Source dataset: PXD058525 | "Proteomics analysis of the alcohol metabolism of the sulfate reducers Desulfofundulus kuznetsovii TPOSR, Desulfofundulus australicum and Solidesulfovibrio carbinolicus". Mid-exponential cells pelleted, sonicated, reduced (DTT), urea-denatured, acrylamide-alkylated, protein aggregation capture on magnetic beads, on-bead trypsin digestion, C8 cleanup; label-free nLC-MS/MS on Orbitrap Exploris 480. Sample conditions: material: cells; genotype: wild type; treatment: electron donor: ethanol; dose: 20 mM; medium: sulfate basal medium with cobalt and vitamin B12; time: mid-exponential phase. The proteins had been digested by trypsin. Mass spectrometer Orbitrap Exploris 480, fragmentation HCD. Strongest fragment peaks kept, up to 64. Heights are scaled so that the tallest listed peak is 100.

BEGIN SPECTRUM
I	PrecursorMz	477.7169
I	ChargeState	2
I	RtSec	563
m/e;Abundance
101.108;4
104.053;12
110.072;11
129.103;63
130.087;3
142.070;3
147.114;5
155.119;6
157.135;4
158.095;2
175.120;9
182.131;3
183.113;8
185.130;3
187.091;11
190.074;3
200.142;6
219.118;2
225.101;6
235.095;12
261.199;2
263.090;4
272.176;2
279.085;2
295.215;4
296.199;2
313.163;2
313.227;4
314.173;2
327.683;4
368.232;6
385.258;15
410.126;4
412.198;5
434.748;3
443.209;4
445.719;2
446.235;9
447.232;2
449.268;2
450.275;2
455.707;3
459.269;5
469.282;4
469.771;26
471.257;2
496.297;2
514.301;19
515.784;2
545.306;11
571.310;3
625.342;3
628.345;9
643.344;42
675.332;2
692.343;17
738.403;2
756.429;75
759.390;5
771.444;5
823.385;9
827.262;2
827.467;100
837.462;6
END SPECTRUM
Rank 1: MMM[Oxidation]VGNQK
Confidence in the match: fairly confident, 90%
Close rivals: none in contention
Chemical formula: C37H67N11O12S3 | Theoretical neutral mass: 953.4133 Da | Error: +6.2 ppm | Intensity explained: 28% | Cleavages seen: 5 of 7 | Protein: Uncharacterized protein (C3Y92_08095, A0A4V0YQR2) | Location: 82-89
Ion assignments: Imm-K = 101.108, Imm-M = 104.053, y1-18 = 129.103, y1-17 = 130.087, y1 = 147.114, a2 = 235.095, b2 = 263.090, b3 = 410.126, y7^2 = 412.198, parent-64^2 = 445.719, y4 = 446.235, y5 = 545.306, y6-64 = 628.345, y6 = 692.343, y7-64 = 759.390, y7 = 823.385